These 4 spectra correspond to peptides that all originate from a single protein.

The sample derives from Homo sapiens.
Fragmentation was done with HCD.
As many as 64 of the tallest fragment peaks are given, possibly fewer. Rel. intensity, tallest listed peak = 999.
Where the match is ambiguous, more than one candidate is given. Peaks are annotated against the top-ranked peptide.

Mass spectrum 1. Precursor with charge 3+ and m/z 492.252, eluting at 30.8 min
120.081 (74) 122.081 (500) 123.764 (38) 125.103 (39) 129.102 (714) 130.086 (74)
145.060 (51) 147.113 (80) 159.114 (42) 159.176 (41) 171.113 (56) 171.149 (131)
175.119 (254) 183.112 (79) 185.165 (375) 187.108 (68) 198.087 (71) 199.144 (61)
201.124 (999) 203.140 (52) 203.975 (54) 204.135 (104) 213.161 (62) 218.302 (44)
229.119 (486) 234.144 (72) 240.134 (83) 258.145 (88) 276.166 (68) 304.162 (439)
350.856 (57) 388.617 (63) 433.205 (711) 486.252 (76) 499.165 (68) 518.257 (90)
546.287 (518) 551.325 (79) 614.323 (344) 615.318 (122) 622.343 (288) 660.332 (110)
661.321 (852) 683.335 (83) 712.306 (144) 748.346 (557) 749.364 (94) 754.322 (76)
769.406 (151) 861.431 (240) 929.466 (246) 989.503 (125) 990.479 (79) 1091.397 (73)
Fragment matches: y1 (175.12), b2-H2O (183.11), b2 (201.12), int. DI (229.12), y2 (304.16), y3 (433.21), parent-H2O+++ (486.25), y4 (546.29), b5 (614.32), y5 (661.32), y6 (748.35), y7 (861.43), b8 (929.47), y8 (989.50)
Peptide call: SLERQLSDIEER - 0.90

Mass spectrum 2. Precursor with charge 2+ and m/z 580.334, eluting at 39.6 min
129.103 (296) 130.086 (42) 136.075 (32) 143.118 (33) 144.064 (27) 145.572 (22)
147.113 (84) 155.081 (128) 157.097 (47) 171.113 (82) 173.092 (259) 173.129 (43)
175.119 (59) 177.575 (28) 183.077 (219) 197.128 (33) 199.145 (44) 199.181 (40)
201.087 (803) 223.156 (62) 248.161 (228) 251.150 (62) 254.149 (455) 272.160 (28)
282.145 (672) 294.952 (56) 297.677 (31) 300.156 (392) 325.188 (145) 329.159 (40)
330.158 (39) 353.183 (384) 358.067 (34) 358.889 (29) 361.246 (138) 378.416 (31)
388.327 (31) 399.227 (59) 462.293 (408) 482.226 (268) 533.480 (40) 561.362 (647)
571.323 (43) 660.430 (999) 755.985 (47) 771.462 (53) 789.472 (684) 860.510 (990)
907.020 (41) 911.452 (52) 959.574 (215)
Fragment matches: y1-H2O (129.10), y1-NH3 (130.09), int. AV-CO (143.12), y1 (147.11), int. AV (171.11), a2 (173.09), b2-H2O (183.08), int. VV (199.15), b2 (201.09), y2 (248.16), a3 (272.16), b3-H2O (282.15), b3 (300.16), b4-H2O (353.18), y3 (361.25), int. VAEV (399.23), y4 (462.29), b5-H2O (482.23), y5 (561.36), parent-H2O++ (571.32), y6 (660.43), y7-H2O (771.46), y7 (789.47), y8 (860.51), y9 (959.57)
Peptide call: EAVAEVVTITK - 0.99

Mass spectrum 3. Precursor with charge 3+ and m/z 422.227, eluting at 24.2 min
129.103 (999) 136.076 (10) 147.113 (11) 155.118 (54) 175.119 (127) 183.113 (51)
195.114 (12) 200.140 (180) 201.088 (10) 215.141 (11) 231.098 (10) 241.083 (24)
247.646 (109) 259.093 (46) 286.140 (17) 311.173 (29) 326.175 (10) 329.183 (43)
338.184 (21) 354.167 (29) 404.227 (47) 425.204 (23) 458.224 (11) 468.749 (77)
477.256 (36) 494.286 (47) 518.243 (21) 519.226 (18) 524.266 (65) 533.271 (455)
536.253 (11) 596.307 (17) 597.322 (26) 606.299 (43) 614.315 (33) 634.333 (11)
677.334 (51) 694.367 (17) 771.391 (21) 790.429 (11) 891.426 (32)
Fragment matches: imm Y (136.08), y1 (175.12), b2-NH3 (183.11), b2 (200.14), int. AE (201.09), int. EE-CO (231.10), int. EE-H2O (241.08), y3++ (247.65), int. EE (259.09), b3-H2O (311.17), b3 (329.18), y6++ (404.23), b4 (458.22), y7++ (468.75), y3-NH3 (477.26), y3 (494.29), y8-H2O++ (524.27), y8++ (533.27), y9++ (597.32), y4-NH3 (606.30), y5-NH3 (677.33), y5 (694.37), b7 (771.39), y6-NH3 (790.43)
Peptide call: AKEEIAEYRR - 0.99

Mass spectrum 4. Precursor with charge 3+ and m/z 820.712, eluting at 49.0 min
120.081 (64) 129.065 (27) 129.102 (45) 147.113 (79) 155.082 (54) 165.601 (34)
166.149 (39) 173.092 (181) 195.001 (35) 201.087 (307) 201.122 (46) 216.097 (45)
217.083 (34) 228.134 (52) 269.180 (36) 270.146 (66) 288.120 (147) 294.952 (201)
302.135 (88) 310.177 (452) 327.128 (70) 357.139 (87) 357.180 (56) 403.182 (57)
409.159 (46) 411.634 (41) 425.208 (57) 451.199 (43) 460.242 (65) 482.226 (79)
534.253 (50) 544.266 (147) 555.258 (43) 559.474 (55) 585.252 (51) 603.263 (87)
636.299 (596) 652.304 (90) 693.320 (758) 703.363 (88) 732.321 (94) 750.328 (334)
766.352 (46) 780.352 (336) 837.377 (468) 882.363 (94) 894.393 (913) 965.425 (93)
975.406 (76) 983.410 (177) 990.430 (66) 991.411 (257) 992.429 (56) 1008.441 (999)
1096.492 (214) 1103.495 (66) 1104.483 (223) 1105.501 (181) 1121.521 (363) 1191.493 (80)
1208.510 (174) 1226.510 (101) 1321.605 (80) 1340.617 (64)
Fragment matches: imm F (120.08), y1-H2O (129.10), y1 (147.11), int. GP (155.08), a2 (173.09), b2 (201.09), int. SL (201.12), int. SQ (216.10), int. ES (217.08), int. LN (228.13), b3 (288.12), y2 (310.18), int. PGGD (327.13), b4-H2O (357.14), int. SSLD (403.18), y3 (425.21), y4 (482.23), b6-H2O (585.25), b6 (603.26), y6 (636.30), y7 (693.32), b7-H2O (732.32), b7 (750.33), y8 (780.35), y10 (894.39), b9 (965.43), y11-H2O (990.43), y11-NH3 (991.41), y11 (1008.44), y12-NH3 (1104.48), y12 (1121.52), b12-H2O (1208.51), b12 (1226.51), b13-H2O (1321.61)
Peptide call: AESSLDFSQSSSLLNGGSGPGGDYK - 0.99

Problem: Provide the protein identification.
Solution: Neurofilament medium polypeptide (NEFM, P07197).

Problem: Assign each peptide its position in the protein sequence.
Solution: AESSLDFSQSSSLLNGGSGPGGDYK (71-95), AKEEIAEYRR (313-322), SLERQLSDIEER (340-351), EAVAEVVTITK (741-751).

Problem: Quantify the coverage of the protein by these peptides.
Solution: 58/916 residues (6%).